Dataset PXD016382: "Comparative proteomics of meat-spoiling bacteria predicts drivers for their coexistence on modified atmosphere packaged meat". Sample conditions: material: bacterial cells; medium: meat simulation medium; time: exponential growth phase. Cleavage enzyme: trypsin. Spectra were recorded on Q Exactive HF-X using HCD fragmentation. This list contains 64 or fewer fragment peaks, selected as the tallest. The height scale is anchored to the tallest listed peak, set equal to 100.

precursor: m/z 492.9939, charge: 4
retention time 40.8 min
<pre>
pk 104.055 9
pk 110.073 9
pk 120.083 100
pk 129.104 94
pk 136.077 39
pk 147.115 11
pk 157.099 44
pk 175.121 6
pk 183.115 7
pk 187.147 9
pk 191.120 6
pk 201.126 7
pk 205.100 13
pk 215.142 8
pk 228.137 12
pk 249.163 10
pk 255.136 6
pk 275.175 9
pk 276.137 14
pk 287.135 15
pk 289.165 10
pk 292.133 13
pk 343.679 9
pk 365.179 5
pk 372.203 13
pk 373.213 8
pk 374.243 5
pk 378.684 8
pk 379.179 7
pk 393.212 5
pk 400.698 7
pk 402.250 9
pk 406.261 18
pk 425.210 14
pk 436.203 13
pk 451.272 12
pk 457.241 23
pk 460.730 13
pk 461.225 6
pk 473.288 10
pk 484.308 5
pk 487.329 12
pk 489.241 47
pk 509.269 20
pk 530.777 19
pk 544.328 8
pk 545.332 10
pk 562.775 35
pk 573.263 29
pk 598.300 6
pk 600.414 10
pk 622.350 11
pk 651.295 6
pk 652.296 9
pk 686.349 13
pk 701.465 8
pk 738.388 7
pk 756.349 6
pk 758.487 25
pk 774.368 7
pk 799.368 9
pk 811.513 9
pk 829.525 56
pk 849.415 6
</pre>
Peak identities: y1 (175.121) | y3 (289.165) | y4 (436.203) | y5 (573.263) | y5^2+ (287.135) | y6 (686.349) | y6^2+ (343.679) | y7 (849.415) | y7^2+ (425.210) | y8^2+ (460.730) | y9^2+ (489.241) | y10^2+ (562.775) | y11^2+ (598.300) | y14^2+ (756.349) | b2 (215.142) | b7 (774.368) | y4-64 (372.203) | y5-64^2+ (255.136) | y6-64 (622.350) | y7-64^2+ (393.212) | y9-64^2+ (457.241) | y10-64^2+ (530.777) | b7-18^2+ (378.684) | b7-17^2+ (379.179) | a2 (187.147) | int(FG) (205.100) | int(AFG) (276.137) | int(GAY) (292.133) | immonium M (104.055) | immonium H (110.073) | immonium F (120.083) | immonium Y (136.077)
Proposed sequence: LTKDDNSAFGAYLHM[Oxidation]GGR
Confidence: 99%
Other contenders: -
Modified residues: oxidation on M15
Calculated monoisotopic mass: 1967.9160 Da
Error: +15.5 ppm
Explained intensity: 53%
Source protein: Elongation factor Ts (tsf, A0AAW9JZS4)
Precursor neutral mass: 1967.946 Da
Order not shown by the fragments: L1-T2, K3-D4, D5-S7
Another precursor seems to contribute: HEQNAAFMAAGIGR/3 at m/z 491.58, with y4 (402.250) | y5 (473.288) | y6 (544.328) | b6 (651.295)